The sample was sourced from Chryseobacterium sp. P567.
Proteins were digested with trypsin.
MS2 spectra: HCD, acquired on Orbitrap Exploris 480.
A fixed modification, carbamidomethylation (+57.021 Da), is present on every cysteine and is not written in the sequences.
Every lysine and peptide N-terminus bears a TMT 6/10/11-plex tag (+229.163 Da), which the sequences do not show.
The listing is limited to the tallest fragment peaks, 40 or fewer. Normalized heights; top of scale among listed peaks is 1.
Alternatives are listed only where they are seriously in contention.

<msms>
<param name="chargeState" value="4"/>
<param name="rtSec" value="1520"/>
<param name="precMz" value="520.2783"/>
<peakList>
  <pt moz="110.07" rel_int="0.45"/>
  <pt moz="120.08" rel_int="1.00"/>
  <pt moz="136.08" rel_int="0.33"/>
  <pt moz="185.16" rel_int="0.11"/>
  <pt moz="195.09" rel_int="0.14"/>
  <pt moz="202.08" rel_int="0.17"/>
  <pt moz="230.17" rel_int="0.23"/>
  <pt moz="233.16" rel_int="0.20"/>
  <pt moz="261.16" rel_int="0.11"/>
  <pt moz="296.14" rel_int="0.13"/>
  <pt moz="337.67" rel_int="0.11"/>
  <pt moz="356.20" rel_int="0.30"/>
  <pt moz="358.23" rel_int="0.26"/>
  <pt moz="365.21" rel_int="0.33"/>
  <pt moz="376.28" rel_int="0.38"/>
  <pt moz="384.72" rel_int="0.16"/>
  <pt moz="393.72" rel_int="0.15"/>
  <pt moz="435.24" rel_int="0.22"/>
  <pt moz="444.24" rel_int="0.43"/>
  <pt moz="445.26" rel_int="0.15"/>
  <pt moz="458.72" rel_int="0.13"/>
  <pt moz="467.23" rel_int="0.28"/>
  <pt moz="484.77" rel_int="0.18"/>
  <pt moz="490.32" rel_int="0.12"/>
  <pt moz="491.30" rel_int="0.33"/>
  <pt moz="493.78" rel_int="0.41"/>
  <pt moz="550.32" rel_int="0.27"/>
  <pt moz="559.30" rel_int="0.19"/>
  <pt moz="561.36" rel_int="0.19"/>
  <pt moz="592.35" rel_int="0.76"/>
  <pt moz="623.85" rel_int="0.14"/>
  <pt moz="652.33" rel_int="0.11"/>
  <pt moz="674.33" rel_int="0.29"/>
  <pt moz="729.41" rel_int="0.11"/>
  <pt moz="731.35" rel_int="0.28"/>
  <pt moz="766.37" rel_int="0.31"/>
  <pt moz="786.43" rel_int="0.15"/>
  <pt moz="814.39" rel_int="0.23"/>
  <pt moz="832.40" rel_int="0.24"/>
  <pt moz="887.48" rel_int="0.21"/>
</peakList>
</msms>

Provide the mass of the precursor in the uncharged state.
Applying (m/z − 1.00728) × 4 yields 2077.084 Da.

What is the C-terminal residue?
Lysine (K)

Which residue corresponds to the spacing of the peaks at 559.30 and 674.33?
The distance between the peaks is 115.03, which fits the residue mass of aspartate (D), 115.03.

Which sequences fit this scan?
QSNDGTFLVTGHTDK
How sure: very strong

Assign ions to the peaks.
H immonium 110.07, F immonium 120.08, internal GH 195.09, whole tag 230.17, internal FL-CO 233.16, internal FL 261.16, internal TGH 296.14, y4-H2O++ 356.20, b1 358.23, y4++ 365.21, y1 376.28, y5-H2O++ 384.72, y5++ 393.72, y6-H2O++ 435.24, y6++ 444.24, b2 445.26, y7-H2O++ 484.77, y2 491.30, y7++ 493.78, y8++ 550.32, b3 559.30, y3 592.35, y9++ 623.85, b4 674.33, y4 729.41, b5 731.35, y5 786.43, b6-H2O 814.39, b6 832.40, y6 887.48

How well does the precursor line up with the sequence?
The calculated m/z comes out at 520.2784, for an error of -0.2 ppm.

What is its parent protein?
OmpA family protein (EU348_11990, A0A411DNB2, Chryseobacterium indologenes), residues 385 to 399.

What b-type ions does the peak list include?
b1, b2, b3, b4, b5 and b6.

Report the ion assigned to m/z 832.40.
The peak at m/z 832.40 belongs to b6, i.e. the first 6 residues (QSNDGT), charge 1+.